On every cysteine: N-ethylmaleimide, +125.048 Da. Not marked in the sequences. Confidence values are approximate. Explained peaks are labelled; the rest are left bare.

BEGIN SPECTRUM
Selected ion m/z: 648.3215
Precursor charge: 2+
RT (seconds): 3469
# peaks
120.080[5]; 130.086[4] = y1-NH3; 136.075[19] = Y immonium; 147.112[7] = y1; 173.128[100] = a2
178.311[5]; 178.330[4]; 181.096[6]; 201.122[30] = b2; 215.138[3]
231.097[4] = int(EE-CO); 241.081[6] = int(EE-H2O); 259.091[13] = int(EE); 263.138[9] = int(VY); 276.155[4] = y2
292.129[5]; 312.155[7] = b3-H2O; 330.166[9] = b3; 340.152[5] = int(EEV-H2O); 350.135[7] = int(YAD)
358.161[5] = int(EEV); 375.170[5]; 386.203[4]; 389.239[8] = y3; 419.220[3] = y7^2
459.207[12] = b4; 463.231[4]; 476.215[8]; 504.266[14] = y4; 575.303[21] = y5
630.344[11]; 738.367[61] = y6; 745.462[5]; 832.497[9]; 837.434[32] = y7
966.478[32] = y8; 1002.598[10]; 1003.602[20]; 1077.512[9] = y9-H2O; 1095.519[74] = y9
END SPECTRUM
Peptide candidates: {"SIEEVYADIEK": "99%"}
Modified residues: none; Elemental formula: C57H90N12O22; Theoretical neutral mass: 1294.6293 Da; Precursor error: -0.6 ppm; Explained intensity: 83%; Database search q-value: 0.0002; Observed mass: 1294.628 Da

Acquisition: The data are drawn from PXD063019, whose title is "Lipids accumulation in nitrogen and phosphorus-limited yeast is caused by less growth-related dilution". Organisms in this study: Yarrowia lipolytica and Rhodotorula toruloides. Experimental condition: strain: IFO0880; material: cells; method: label-free data-dependent acquisition, Orbitrap Fusion Lumos. Cleavage enzyme: trypsin. The fragments were produced by HCD.